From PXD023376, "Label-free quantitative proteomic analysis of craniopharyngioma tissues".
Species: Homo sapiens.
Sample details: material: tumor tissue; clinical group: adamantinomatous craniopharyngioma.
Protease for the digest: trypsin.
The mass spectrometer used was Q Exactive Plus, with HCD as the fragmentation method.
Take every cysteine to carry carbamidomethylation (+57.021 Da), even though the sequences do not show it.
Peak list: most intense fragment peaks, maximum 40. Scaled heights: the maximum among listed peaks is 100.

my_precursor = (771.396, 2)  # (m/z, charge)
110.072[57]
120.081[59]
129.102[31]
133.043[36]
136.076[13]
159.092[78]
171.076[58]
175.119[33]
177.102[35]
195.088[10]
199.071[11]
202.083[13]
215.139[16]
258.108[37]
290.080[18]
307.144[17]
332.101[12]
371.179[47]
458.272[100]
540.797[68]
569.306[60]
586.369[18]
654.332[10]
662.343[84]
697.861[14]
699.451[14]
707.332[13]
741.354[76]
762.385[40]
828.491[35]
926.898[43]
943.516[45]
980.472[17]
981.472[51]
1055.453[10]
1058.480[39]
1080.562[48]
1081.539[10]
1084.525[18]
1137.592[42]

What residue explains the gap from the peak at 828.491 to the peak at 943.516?
The gap comes to 115.025. The residue that fits is aspartate (D), residue mass 115.027.

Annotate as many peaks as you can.
  110.072 imm(H)
  120.081 imm(F)
  159.092 imm(W)
  175.119 y1
  195.088 int(GH)
  458.272 y4
  540.797 y9^2
  569.306 y10^2
  586.369 y5
  662.343 y11^2
  697.861 y12^2
  699.451 y6
  762.385 precursor-H2O^2
  828.491 y7
  943.516 y8
  1080.562 y9
  1084.525 b9
  1137.592 y10

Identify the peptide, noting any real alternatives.
#1 FAWGHDELKPVSR (0.99)

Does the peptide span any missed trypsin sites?
No site was missed.

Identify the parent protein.
Endoplasmic reticulum mannosyl-oligosaccharide 1,2-alpha-mannosidase (MAN1B1, Q9UKM7), residues 267 to 279.

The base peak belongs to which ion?
m/z 458.272 is assigned as y4, that is, the last 4 residues (PVSR), charge 1+.

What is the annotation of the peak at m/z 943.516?
The peak at m/z 943.516 is assigned to y8, which represents the last 8 residues (DELKPVSR), charge 1+.